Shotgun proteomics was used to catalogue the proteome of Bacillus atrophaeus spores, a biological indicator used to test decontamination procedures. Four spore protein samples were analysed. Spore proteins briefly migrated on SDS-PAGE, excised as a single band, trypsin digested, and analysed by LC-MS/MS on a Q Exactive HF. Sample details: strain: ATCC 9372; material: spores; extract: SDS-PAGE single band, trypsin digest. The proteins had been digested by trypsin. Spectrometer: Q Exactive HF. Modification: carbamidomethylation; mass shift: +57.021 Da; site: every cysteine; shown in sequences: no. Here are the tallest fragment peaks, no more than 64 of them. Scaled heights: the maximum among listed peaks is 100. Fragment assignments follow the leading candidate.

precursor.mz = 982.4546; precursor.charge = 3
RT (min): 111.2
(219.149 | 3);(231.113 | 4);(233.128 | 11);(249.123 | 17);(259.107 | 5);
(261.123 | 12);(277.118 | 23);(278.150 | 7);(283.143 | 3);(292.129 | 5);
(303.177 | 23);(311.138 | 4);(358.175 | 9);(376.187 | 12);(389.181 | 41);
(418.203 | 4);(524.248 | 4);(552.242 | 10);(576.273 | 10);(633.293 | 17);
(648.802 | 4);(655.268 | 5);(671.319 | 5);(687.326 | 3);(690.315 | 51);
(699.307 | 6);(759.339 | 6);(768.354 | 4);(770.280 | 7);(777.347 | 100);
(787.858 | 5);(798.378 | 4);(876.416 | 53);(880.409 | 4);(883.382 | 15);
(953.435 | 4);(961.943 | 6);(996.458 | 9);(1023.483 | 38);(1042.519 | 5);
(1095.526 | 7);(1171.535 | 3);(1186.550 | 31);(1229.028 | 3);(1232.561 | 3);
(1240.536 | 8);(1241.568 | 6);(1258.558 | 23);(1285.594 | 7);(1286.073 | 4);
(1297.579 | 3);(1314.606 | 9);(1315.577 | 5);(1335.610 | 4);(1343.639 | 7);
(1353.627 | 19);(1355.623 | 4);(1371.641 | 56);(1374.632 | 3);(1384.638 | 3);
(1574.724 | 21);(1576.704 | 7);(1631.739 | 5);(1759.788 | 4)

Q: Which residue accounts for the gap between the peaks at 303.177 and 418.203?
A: A residue mass of 115.027, that of aspartate (D), matches the observed gap of 115.026.

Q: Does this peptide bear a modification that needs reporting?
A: Negative.

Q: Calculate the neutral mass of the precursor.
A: 2944.342 Da, found by subtracting 1.00728 from the m/z and multiplying the difference by 3.

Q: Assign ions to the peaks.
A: 233.128 [int PY-CO], 249.123 [a2], 259.107 [b2-H2O], 261.123 [int PY], 277.118 [b2], 283.143 [int YF-CO], 292.129 [int YQ], 303.177 [y3], 311.138 [int YF], 358.175 [b3-H2O], 376.187 [b3], 389.181 [y9²⁺], 418.203 [y4], 552.242 [int PYQY], 576.273 [y6], 633.293 [y7], 648.802 [y13-H2O²⁺], 690.315 [y8], 699.307 [int PYQYF], 759.339 [y9-H2O], 777.347 [y9], 787.858 [y15²⁺], 798.378 [int PYQYFV], 876.416 [y10], 880.409 [b15²⁺], 953.435 [b16-NH3²⁺], 961.943 [b16²⁺], 1023.483 [y11], 1171.535 [y22²⁺], 1186.550 [y12], 1240.536 [b11-H2O], 1258.558 [b11], 1285.594 [y24²⁺], 1297.579 [y13-NH3], 1314.606 [y13], 1343.639 [a12], 1353.627 [b12-H2O], 1371.641 [b12], 1574.724 [y15]

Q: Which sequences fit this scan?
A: EFVLDTAETHDIPYQYFVSGGGTDAGR (prob. 99%)

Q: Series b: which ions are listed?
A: b2, b3, b11, b12, b15 and b16.

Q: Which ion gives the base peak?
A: The peak at m/z 777.347 is the ion y9, which here means the last 9 residues (SGGGTDAGR), charge 1+.

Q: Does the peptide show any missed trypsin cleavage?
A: Count: 0.